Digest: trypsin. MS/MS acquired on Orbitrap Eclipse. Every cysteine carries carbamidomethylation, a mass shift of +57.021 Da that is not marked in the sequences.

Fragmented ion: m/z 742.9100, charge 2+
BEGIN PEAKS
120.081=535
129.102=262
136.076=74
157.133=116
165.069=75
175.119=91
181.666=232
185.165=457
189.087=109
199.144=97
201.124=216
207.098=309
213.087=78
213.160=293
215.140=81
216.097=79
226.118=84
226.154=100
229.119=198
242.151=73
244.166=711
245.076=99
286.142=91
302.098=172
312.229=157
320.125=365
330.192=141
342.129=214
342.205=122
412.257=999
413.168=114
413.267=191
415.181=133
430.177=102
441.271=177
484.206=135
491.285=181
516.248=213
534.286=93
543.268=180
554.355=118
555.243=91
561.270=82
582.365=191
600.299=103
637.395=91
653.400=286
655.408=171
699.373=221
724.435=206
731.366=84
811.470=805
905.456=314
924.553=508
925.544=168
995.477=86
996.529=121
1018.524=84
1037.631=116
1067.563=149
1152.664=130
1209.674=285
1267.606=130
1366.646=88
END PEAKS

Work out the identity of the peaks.
y4	412.257
y9	811.470
y2	244.166
Imm-F	120.081
y10	924.553
int FGD	320.125
y7	653.400
y1-H2O	129.102
y8	724.435
y6	582.365
y12	1152.664
int DLL	342.205
y11	1037.631
b5-H2O	430.177
y2-H2O	226.154
int GDL	286.142
b6	561.270
int AGL	242.151

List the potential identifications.
GAFGDLLSAAGLPAPK
Estimated confidence: firm, 99%

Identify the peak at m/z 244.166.
The m/z 244.166 peak is y2, meaning the last 2 residues (PK), charge 1+.